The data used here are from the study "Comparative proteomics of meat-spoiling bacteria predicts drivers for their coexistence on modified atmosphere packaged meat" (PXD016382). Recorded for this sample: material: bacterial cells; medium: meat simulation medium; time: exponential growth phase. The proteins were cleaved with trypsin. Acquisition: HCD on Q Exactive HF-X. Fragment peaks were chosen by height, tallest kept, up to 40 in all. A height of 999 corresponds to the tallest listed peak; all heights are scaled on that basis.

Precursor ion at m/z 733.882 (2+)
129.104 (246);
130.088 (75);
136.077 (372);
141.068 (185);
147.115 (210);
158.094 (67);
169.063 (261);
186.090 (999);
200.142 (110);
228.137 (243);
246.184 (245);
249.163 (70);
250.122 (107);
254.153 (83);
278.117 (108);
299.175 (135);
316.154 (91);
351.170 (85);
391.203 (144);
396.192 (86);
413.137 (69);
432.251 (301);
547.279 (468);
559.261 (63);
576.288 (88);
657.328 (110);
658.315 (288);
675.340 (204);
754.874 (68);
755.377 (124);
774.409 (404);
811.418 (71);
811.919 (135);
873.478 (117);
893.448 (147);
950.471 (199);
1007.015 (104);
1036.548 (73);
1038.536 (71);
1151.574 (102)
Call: ISDIKDYLDEQK, 0.60
Precursor neutral mass: 1465.749 Da
Peak labels:
136.077	Imm-Y
129.104	y1-H2O
147.115	y1
1151.574	y9
316.154	b3
130.088	y1-NH3